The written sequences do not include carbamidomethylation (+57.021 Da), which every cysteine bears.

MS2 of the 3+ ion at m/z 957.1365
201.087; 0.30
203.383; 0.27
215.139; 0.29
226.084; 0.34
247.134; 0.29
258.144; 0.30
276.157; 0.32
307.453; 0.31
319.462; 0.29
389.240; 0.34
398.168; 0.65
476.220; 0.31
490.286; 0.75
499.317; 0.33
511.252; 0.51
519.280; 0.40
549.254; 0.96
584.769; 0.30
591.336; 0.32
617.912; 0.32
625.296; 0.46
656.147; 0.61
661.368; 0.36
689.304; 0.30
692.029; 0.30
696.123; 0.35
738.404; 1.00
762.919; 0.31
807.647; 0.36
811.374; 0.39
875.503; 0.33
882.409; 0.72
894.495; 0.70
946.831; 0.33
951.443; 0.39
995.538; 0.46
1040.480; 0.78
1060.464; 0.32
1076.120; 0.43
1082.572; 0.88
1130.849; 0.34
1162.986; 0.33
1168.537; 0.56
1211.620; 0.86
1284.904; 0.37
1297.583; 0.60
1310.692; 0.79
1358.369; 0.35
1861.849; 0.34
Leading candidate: DPANINWASAGAEYIVESTGVFTTIDK
Confidence in the match: 80%
Next best: PDANINWASAGAEYIVESTGVFTTIDK, probability 5%
These differ by one swap of neighbours.
Precursor neutral mass: 2868.388 Da
Annotated peaks, assuming the first: 398.168 -> b4 | 511.252 -> b5 | 625.296 -> b6 | 811.374 -> b7 | 882.409 -> b8 | 1040.480 -> b10 | 1168.537 -> b12 | 1297.583 -> b13 | 258.144 -> TGV internal

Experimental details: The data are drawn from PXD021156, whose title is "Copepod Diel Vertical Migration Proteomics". The sample: organism: Pleuromamma xiphias; material: whole body (single copepod); setting: open ocean, subtropical Atlantic, plankton tow. The sample was digested using trypsin. Mass spectrometer: Q Exactive. Fragmentation method: HCD.